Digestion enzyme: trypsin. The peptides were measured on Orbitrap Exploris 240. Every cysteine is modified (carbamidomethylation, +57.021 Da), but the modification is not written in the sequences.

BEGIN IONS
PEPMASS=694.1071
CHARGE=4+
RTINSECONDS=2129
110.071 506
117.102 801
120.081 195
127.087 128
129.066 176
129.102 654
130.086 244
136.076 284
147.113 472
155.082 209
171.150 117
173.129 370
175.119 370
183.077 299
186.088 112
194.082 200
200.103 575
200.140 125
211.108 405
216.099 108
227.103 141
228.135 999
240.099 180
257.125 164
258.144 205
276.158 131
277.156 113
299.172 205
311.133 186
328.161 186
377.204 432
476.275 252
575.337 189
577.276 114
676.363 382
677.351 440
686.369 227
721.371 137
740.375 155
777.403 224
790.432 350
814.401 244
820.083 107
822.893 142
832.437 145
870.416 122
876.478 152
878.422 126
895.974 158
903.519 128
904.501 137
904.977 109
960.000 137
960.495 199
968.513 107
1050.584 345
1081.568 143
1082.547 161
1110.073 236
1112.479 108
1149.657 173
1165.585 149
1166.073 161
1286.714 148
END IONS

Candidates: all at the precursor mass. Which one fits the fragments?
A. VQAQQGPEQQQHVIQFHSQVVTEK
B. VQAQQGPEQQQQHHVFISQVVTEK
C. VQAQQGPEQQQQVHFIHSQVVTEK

B, VQAQQGPEQQQQHHVFISQVVTEK.

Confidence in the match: 0.99
Peak labels:
| m/z | ion |
|---|---|
| 110.07 | immonium H |
| 120.08 | immonium F |
| 127.09 | int(GP-CO) |
| 129.10 | y1-H2O |
| 130.09 | y1-NH3 |
| 147.11 | y1 |
| 155.08 | int(GP) |
| 186.09 | int(QG) |
| 200.10 | int(QA) |
| 200.14 | a2 |
| 211.11 | b2-NH3 |
| 216.10 | int(SQ) |
| 227.10 | int(PE) |
| 228.14 | b2 |
| 257.13 | int(QQ) |
| 258.14 | y2-H2O |
| 276.16 | y2 |
| 299.17 | b3 |
| 328.16 | int(QAQ) |
| 377.20 | y3 |
| 476.28 | y4 |
| 575.34 | y5 |
| 686.37 | y6-NH3 |
| 721.37 | y18(3+) |
| 740.38 | y19(3+) |
| 790.43 | y7 |
| 895.97 | y15-NH3(2+) |
| 903.52 | y8 |
| 960.00 | y16-NH3(2+) |
| 960.50 | y16-NH3(2+) 13C |
| 968.51 | y16(2+) |
| 1050.58 | y9 |
| 1081.57 | y18(2+) |
| 1110.07 | y19(2+) |
| 1149.66 | y10 |
| 1165.59 | y20-NH3(2+) |
| 1286.71 | y11 |